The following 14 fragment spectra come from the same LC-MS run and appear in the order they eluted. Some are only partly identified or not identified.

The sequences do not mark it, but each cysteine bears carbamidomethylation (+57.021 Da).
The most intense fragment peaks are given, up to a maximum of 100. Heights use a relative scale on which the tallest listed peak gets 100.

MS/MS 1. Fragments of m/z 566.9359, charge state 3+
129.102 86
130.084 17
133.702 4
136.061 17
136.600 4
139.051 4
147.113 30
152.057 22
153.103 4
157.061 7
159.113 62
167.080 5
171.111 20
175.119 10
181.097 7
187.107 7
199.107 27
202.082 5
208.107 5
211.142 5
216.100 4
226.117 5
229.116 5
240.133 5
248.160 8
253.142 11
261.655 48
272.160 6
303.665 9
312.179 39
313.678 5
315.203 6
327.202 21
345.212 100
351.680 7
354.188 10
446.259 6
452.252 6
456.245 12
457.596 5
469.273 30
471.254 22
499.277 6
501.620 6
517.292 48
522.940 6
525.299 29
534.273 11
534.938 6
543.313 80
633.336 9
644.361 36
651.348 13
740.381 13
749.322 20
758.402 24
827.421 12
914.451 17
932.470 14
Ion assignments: 147.11 is y1, 248.16 is y2, 345.21 is y3, 446.26 is y4, 543.31 is y5, 272.16 is y5++, 644.36 is y6, 758.40 is y7, 932.47 is y9, 315.20 is b3, 129.10 is y1-H2O, 130.08 is y1-NH3, 327.20 is y3-H2O, 525.30 is y5-H2O, 313.68 is y6-H2O++, 827.42 is y8-H2O, 914.45 is y9-H2O, 199.11 is b2-NH3, 471.25 is b5-H3PO4, 749.32 is b7-H2O, 534.27 is precursor-H3PO4+++, 159.11 is internal SV-CO, 187.11 is internal SV, 202.08 is internal SN, 216.10 is internal NT
Best hit: KSVSS[Phospho]PTSSNTPTPTK [65%]; else KSVS[Phospho]SPTSSNTPTPTK [30%]
Source protein: Cytospin-B (SPECC1, Q5M775)

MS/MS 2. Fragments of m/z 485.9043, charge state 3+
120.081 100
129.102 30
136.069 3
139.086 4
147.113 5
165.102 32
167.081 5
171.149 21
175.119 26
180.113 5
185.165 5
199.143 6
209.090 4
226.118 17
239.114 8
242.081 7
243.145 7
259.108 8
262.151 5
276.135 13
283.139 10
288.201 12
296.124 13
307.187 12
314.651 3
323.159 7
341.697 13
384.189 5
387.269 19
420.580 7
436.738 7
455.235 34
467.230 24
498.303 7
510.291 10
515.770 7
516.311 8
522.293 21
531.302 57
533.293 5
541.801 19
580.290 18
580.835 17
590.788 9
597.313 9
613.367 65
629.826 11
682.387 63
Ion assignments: 175.12 is y1, 288.20 is y2, 387.27 is y3, 516.31 is y4, 613.37 is y5, 307.19 is y5++, 590.79 is y10++, 276.14 is b2, 498.30 is y4-H2O, 682.39 is y6-H3PO4, 341.70 is y6-H3PO4++, 541.80 is y10-H3PO4++, 259.11 is b2-NH3, 243.15 is internal NK, 120.08 is F immonium
Best hit: FQTGNKS[Phospho]PEVLR [98%]
Error: -0.6 ppm | Cleavages seen: 6 of 11 | Source protein: Chloride channel CLIC-like protein 1 (CLCC1, Q96S66)

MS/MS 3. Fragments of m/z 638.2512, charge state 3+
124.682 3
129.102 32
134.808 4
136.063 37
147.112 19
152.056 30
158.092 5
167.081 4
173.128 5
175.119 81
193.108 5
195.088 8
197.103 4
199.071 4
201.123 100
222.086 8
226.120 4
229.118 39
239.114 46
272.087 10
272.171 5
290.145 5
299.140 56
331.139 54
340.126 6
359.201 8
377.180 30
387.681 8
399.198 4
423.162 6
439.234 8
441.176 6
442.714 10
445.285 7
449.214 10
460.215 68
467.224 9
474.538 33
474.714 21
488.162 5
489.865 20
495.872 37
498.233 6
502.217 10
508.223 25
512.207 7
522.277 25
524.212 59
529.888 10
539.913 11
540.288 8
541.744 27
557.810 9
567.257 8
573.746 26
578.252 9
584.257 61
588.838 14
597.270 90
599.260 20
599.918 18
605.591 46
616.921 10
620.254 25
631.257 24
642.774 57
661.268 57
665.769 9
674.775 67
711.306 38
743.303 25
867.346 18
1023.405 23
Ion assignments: 175.12 is y1, 290.15 is y2, 377.18 is y3, 524.21 is y4, 661.27 is y5, 331.14 is y5++, 387.68 is y6++, 474.71 is y8++, 229.12 is b2, 467.22 is b4, 158.09 is y1-NH3, 460.22 is y4-CH4SO, 597.27 is y5-CH4SO, 299.14 is y5-CH4SO++, 442.71 is y8-CH4SO++, 573.75 is y10-H3PO4++, 631.26 is y11-H3PO4++, 674.78 is y12-H3PO4++, 743.30 is y13-H3PO4++, 449.21 is b4-H2O, 867.35 is b8-H3PO4, 201.12 is a2, 605.59 is precursor-H3PO4+++, 616.92 is precursor-CH4SO+++, 239.11 is internal TH, 340.13 is internal HSD
Best hit: DLTHSDS[Phospho]ESSLHM[Oxidation]SDR [90%]; else DLTHSDSES[Phospho]SLHM[Oxidation]SDR [5%]
Error: +0.6 ppm | Cleavages seen: 9 of 15 | Source protein: Stromal interaction molecule 1 (STIM1, Q13586)

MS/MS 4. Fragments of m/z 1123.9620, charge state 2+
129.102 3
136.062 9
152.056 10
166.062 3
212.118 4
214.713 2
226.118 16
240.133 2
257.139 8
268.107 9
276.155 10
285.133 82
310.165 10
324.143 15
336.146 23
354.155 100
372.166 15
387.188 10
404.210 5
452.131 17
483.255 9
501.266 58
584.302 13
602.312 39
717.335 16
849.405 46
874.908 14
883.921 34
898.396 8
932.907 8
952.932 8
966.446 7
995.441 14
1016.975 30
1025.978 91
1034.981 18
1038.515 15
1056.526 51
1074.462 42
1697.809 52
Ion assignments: 276.16 is y2, 404.21 is y3, 501.27 is y4, 602.31 is y5, 717.34 is y6, 1056.53 is y9, 898.40 is y15++, 285.13 is b2, 452.13 is b3, 129.10 is y1-H2O, 387.19 is y3-NH3, 483.26 is y4-H2O, 584.30 is y5-H2O, 1038.52 is y9-H2O, 1697.81 is y15-H3PO4, 849.41 is y15-H3PO4++, 932.91 is y16-H3PO4++, 354.16 is b3-H3PO4, 257.14 is a2, 226.12 is internal PQ
Best hit: FHS[Phospho]PSTTWS[Phospho]PNKDTPQEK [80%]

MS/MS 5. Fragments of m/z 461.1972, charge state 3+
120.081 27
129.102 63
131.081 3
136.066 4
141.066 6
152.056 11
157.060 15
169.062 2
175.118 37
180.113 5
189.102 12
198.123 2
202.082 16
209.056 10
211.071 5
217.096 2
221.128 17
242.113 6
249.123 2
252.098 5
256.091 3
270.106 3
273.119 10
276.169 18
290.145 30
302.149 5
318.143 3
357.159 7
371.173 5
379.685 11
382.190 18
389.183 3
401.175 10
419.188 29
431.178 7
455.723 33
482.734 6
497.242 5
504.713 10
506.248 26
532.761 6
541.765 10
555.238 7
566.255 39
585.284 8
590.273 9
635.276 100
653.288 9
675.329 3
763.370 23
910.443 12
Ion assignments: 175.12 is y1, 290.15 is y2, 419.19 is y3, 566.26 is y4, 431.18 is y6++, 504.71 is y7++, 555.24 is y8++, 202.08 is b2, 273.12 is b3, 401.18 is y3-H2O, 635.28 is y5-H3PO4, 318.14 is y5-H3PO4++, 763.37 is y6-H3PO4, 382.19 is y6-H3PO4++, 910.44 is y7-H3PO4, 455.72 is y7-H3PO4++, 506.25 is y8-H3PO4++, 541.77 is y9-H3PO4++, 585.28 is y10-H3PO4++, 256.09 is b3-NH3, 221.13 is internal TF-CO, 249.12 is internal TF, 276.17 is internal FK, 120.08 is F immonium
Best hit: NSATFKS[Phospho]FEDR [99%]
Error: -1.0 ppm | Cleavages seen: 8 of 10 | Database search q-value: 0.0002 | Source protein: Tumor protein D54 (TPD52L2, O43399)

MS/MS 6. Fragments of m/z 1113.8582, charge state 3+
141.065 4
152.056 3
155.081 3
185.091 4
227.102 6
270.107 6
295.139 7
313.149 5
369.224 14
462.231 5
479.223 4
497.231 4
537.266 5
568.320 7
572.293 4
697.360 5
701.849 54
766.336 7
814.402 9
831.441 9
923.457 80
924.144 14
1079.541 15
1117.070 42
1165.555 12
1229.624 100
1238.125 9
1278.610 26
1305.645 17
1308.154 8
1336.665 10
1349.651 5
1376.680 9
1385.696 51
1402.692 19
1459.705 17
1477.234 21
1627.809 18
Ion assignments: 369.22 is y3, 568.32 is y5, 697.36 is y6, 923.46 is y8, 462.23 is y8++, 1079.54 is y10, 1305.65 is y12, 1402.69 is y13, 701.85 is y13++, 1459.71 is y14, 1627.81 is y16, 814.40 is y16++, 1278.61 is y24++, 1349.65 is b14, 1117.07 is y22-H3PO4++, 1229.62 is y24-H3PO4++, 141.07 is b2-H2O, 270.11 is b3-H2O, 766.34 is b9-H2O, 155.08 is internal PG, 185.09 is internal PS, 227.10 is internal EP, 295.14 is internal QPS-H2O, 313.15 is internal QPS, 497.23 is internal PSPGGT
Best hit: GTEPSPGGTPQPSRPVS[Phospho]PAGPPEGVPEEAQPPR [80%]; else GTEPSPGGTPQPS[Phospho]RPVSPAGPPEGVPEEAQPPR [10%]
Source protein: B-cell CLL/lymphoma 7 protein family member C (BCL7C, Q8WUZ0)

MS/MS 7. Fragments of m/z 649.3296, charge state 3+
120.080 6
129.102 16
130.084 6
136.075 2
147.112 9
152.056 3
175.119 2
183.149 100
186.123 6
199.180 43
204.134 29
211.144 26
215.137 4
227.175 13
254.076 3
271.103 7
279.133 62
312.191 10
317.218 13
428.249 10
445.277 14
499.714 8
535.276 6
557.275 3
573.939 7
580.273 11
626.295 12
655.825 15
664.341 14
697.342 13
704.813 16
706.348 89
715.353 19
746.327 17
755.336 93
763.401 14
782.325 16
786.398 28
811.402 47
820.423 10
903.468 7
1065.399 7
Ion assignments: 147.11 is y1, 204.13 is y2, 317.22 is y3, 445.28 is y4, 786.40 is y7, 704.81 is y13++, 755.34 is y14++, 573.94 is y16+++, 227.18 is b2, 129.10 is y1-H2O, 130.08 is y1-NH3, 186.12 is y2-H2O, 428.25 is y4-NH3, 655.83 is y13-H3PO4++, 706.35 is y14-H3PO4++, 746.33 is y14-H2O++, 199.18 is a2, 183.15 is internal IP-CO, 211.14 is internal IP, 215.14 is internal IT, 312.19 is internal PIT
Best hit: LIPITGGNARS[Phospho]PEDQLGK [90%]
Error: -0.0 ppm | Cleavages seen: 8 of 17 | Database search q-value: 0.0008 | Source protein: Protein TASOR (TASOR, Q9UK61)

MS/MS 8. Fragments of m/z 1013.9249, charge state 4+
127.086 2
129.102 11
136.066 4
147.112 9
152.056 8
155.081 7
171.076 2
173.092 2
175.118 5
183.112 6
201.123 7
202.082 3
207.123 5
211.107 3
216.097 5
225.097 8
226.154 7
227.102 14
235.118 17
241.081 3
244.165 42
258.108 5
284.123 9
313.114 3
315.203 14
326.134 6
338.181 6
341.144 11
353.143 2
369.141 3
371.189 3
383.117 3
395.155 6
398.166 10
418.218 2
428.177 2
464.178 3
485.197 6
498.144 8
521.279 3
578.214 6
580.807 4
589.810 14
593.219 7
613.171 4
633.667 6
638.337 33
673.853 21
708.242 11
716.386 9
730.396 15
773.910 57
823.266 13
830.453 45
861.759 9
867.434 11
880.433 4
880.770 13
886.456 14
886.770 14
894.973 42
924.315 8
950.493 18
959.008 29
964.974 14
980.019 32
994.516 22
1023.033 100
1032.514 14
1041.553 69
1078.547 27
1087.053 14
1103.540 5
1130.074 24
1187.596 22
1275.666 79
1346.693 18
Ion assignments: 147.11 is y1, 244.17 is y2, 315.20 is y3, 716.39 is y7, 1041.55 is y10, 521.28 is y10++, 589.81 is y11++, 1275.67 is y12, 638.34 is y12++, 1346.69 is y13, 673.85 is y13++, 730.40 is y14++, 773.91 is y15++, 830.45 is y16++, 894.97 is y17++, 959.01 is y18++, 994.52 is y19++, 1023.03 is y20++, 1087.05 is y21++, 1187.60 is y23++, 867.43 is y25+++, 129.10 is y1-H2O, 226.15 is y2-H2O, 580.81 is y11-H2O++, 950.49 is y18-NH3++, 1078.55 is y21-NH3++, 211.11 is b2-H2O, 326.13 is b3-H2O, 201.12 is a2, 127.09 is internal GP-CO, 155.08 is internal GP, 202.08 is internal NS, 207.12 is internal PH-CO, 216.10 is internal SQ, 227.10 is internal PE, 235.12 is internal PH, 258.11 is internal QE, 284.12 is internal EGP, 341.14 is internal PEN, 371.19 is internal QEL, 398.17 is internal GPEN, 428.18 is internal PENS
Best hit: EVDS[Phospho]S[Phospho]EDDTEEGPENSQGAQELSLAPHPEVSQSVAPK [35%]; else EVDS[Phospho]SEDDT[Phospho]EEGPENSQGAQELSLAPHPEVSQSVAPK [25%]; else EVDSS[Phospho]EDDT[Phospho]EEGPENSQGAQELSLAPHPEVSQSVAPK [25%]; else EVDS[Phospho]SEDDTEEGPENS[Phospho]QGAQELSLAPHPEVSQSVAPK [5%]
Source protein: Microtubule-associated serine/threonine-protein kinase 2 (MAST2, Q6P0Q8)

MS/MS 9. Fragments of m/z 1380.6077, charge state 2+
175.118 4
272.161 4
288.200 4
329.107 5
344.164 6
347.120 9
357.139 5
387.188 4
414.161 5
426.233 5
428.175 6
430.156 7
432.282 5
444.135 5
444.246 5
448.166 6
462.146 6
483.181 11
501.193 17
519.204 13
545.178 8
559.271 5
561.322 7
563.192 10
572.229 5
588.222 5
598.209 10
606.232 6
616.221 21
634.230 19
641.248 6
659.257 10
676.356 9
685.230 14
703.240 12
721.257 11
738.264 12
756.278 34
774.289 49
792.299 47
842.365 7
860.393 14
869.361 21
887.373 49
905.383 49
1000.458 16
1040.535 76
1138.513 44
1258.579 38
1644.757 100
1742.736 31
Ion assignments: 432.28 is y4, 561.32 is y5, 676.36 is y6, 1742.74 is y16, 347.12 is b4, 462.15 is b5, 563.19 is b6, 634.23 is b7, 721.26 is b8, 792.30 is b9, 905.38 is b10, 860.39 is y8-H3PO4, 1258.58 is y12-H3PO4, 1644.76 is y16-H3PO4, 329.11 is b4-H2O, 444.14 is b5-H2O, 545.18 is b6-H2O, 616.22 is b7-H2O, 774.29 is b9-H2O, 887.37 is b10-H2O, 1000.46 is b11-H2O, 606.23 is a7, 272.16 is internal SAI, 387.19 is internal PSTT
Best hit: DSGSDTASAIIPSTTPSVDS[Phospho]DDESVVK [95%]; else DSGSDTASAIIPSTTPS[Phospho]VDSDDESVVK [5%]
Error: +3.6 ppm | Cleavages seen: 11 of 26 | Source protein: Rab11 family-interacting protein 1 (RAB11FIP1, Q6WKZ4)

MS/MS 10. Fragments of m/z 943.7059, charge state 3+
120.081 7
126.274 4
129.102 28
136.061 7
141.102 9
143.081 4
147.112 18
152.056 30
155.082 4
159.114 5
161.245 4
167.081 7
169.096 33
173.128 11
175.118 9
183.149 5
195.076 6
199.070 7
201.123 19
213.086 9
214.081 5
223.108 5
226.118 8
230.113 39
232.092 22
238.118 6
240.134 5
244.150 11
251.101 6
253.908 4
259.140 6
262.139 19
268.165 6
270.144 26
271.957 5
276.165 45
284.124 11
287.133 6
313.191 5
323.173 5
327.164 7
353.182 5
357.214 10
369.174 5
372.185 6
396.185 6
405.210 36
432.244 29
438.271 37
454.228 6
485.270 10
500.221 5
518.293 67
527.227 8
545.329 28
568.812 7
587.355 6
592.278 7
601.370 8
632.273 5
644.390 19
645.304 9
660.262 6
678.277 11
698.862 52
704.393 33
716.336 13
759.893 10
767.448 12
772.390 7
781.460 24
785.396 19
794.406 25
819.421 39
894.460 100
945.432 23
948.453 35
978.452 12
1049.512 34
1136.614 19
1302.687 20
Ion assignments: 175.12 is y1, 276.17 is y2, 405.21 is y3, 518.29 is y4, 704.39 is y6, 819.42 is y7, 948.45 is y8, 1049.51 is y9, 232.09 is b3, 678.28 is b7, 945.43 is b10, 259.14 is y2-NH3, 214.08 is b3-H2O, 660.26 is b7-H2O, 268.17 is internal PAV, 284.12 is internal DPA, 454.23 is internal PAVAD
Best hit: SGSMSLDPAVADGS[Phospho]ES[Phospho]ETEDSVLETR [85%]
Error: -0.9 ppm | Cleavages seen: 11 of 25 | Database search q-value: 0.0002 | Source protein: Ecotropic viral integration site 5 protein homolog (EVI5, O60447)

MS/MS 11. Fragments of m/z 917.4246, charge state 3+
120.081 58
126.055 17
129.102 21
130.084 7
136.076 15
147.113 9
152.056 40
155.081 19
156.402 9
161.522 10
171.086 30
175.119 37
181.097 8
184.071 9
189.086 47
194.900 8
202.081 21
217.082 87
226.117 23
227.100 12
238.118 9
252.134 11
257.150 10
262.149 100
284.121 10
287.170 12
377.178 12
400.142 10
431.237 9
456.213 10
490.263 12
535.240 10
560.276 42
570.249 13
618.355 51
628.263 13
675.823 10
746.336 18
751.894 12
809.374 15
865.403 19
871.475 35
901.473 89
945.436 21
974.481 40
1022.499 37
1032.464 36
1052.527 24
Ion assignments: 175.12 is y1, 262.15 is y2, 377.18 is y3, 490.26 is y4, 618.36 is y5, 901.47 is y8, 809.37 is y14++, 1032.46 is y18++, 217.08 is b2, 400.14 is b5-H2O, 570.25 is b7-H2O, 189.09 is a2, 184.07 is internal SGG-H2O, 202.08 is internal SGG, 284.12 is internal PAD, 136.08 is Y immonium
Best hit: SESGGLGVSMVEYVLSSS[Phospho]PADKLDSR [35%]; else SESGGLGVSMVEYVLS[Phospho]SSPADKLDSR [25%]; else SESGGLGVSMVEY[Phospho]VLSSSPADKLDSR [20%]; else SESGGLGVSMVEYVLSS[Phospho]SPADKLDSR [10%]
Source protein: Pumilio homolog 2 (PUM2, Q8TB72)

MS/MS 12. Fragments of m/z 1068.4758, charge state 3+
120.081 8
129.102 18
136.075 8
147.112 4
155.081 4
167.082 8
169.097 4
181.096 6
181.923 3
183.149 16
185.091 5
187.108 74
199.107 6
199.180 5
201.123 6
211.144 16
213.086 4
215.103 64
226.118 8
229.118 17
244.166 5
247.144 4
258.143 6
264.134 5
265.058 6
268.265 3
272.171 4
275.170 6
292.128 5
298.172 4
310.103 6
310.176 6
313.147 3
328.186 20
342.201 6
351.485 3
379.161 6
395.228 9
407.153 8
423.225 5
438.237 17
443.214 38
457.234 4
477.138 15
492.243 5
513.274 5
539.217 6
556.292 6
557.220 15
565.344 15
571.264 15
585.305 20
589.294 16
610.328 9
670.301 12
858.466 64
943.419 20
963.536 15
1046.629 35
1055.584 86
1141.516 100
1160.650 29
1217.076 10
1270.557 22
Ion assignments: 147.11 is y1, 275.17 is y2, 438.24 is y3, 585.31 is y4, 943.42 is y7, 1141.52 is y9, 571.26 is y9++, 1270.56 is y10, 215.10 is b2, 328.19 is b3, 443.21 is b4, 556.29 is b5, 129.10 is y1-H2O, 258.14 is y2-NH3, 310.18 is b3-H2O, 187.11 is a2, 181.10 is internal PT-H2O, 199.11 is internal PT, 201.12 is internal LD-CO, 229.12 is internal LD, 264.13 is internal YQ-CO, 292.13 is internal YQ, 342.20 is internal LDI, 557.22 is internal PTDQD, 120.08 is F immonium, 136.08 is Y immonium
Best hit: DVLDIEQFS[Phospho]T[Phospho]VKGVELEPTDQDFYQK [90%]
Error: +0.6 ppm | Cleavages seen: 11 of 25 | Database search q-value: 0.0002 | Source protein: G protein-coupled receptor kinase 6 (GRK6, P43250)

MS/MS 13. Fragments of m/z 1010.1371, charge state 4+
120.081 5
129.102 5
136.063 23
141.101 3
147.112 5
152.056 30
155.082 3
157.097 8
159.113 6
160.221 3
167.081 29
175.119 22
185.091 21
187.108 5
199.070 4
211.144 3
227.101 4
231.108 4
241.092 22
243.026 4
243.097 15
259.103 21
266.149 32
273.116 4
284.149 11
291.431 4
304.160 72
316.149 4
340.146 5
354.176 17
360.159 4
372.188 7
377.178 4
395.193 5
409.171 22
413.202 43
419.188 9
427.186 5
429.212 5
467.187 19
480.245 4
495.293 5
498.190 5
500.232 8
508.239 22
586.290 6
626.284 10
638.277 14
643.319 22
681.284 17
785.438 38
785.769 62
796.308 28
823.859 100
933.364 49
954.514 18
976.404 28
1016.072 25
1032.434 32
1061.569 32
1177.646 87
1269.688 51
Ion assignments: 175.12 is y1, 304.16 is y2, 419.19 is y3, 681.28 is y5, 796.31 is y6, 933.36 is y7, 467.19 is y7++, 1032.43 is y8, 823.86 is y14++, 243.10 is b2, 340.15 is b3, 427.19 is b4, 409.17 is b4-H2O, 508.24 is b5-H2O, 316.15 is internal SVE, 360.16 is internal DML, 413.20 is internal EPSV, 500.23 is internal PSVES, 120.08 is F immonium
Best hit: [Acetyl]-AEPSVESSS[Phospho]PGGSATS[Phospho]DDHEFDPSADMLVHDFDDER [15%]; else [Acetyl]-AEPSVESSS[Phospho]PGGS[Phospho]ATSDDHEFDPSADMLVHDFDDER [10%]; else [Acetyl]-AEPSVESS[Phospho]S[Phospho]PGGSATSDDHEFDPSADMLVHDFDDER [10%]; else [Acetyl]-AEPSVES[Phospho]SS[Phospho]PGGSATSDDHEFDPSADMLVHDFDDER [10%]

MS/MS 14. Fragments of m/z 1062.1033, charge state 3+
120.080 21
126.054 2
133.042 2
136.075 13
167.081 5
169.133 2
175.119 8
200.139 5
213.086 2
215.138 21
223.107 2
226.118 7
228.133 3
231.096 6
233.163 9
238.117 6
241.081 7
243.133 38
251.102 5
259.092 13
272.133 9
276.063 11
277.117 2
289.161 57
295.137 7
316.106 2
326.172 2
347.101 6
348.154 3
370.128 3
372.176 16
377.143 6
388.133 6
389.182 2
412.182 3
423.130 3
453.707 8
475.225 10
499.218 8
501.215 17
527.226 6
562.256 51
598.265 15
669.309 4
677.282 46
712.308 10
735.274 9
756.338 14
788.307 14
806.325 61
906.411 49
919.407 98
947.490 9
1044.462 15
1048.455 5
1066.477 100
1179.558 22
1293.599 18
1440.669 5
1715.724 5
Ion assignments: 175.12 is y1, 289.16 is y2, 475.23 is y4, 238.12 is y4++, 562.26 is y5, 677.28 is y6, 806.33 is y7, 919.41 is y8, 1066.48 is y9, 1179.56 is y10, 1293.60 is y11, 1440.67 is y12, 1715.72 is y14, 243.13 is b2, 372.18 is b3, 501.22 is b4, 598.27 is b5, 756.34 is b7, 272.13 is y2-NH3, 788.31 is y7-H2O, 215.14 is a2, 200.14 is internal NL-CO, 226.12 is internal PQ, 228.13 is internal NL, 231.10 is internal EE-CO, 241.08 is internal EE-H2O, 259.09 is internal EE, 276.06 is internal CD, 347.10 is internal ACD, 377.14 is internal DFN, 388.13 is internal EEE, 389.18 is internal PQY, 423.13 is internal CDF, 735.27 is internal PQYACD, 120.08 is F immonium, 133.04 is C(cam) immonium, 136.08 is Y immonium
Best hit: LEEEPSASS[Phospho]PQYACDFNLFLEDSADNR [70%]; else LEEEPSAS[Phospho]SPQYACDFNLFLEDSADNR [15%]; else LEEEPSASSPQY[Phospho]ACDFNLFLEDSADNR [10%]
Source protein: DNA excision repair protein ERCC-6-like (ERCC6L, Q2NKX8)

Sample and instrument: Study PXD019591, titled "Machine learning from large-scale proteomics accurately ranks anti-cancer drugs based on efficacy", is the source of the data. Sampled organism(s): Homo sapiens. Sample conditions: material: cancer cell line. Proteins were cut into peptides with trypsin. Spectra from Q Exactive Plus.